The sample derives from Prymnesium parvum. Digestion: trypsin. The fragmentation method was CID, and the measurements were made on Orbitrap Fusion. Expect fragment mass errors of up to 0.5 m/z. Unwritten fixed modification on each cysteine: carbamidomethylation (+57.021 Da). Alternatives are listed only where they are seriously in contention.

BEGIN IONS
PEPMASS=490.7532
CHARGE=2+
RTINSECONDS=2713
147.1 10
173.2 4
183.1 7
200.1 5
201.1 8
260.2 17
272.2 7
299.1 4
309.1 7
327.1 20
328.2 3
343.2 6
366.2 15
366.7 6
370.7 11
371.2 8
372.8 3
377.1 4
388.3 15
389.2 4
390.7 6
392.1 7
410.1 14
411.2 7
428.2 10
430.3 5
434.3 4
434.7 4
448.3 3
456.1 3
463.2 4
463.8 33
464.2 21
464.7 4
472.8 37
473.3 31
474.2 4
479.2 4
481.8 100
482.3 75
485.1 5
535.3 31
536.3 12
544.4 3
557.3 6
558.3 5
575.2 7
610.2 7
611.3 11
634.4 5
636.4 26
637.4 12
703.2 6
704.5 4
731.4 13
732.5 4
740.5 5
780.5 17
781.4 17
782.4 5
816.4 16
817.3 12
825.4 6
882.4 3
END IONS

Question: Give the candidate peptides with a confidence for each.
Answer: EAGSTFQLK (firm)

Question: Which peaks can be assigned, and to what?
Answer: 481.8 [precursor-H2O++], 535.3 [y4+], 636.4 [y5+], 327.1 [b4-H2O+], 780.5 [y7+], 260.2 [y2+], 816.4 [b8-H2O+], 388.3 [y3+], 536.3 [y4+ M+1], 637.4 [y5+ M+1], 147.1 [y1+], 428.2 [b5-H2O+], 201.1 [b2+], 371.2 [y3-NH3+], 183.1 [b2-H2O+], 575.2 [b6-H2O+], 390.7 [y7++], 173.2 [a2+], 389.2 [y3+ M+1]

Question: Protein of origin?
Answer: Beta-lactamase-related domain-containing protein (AB1Y20_022942, A0AB34JCC4), residues 103 to 111.

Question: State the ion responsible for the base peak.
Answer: Ion precursor-H2O++ is the peak at m/z 481.8: the whole peptide after loss of water.

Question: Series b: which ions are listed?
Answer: b2.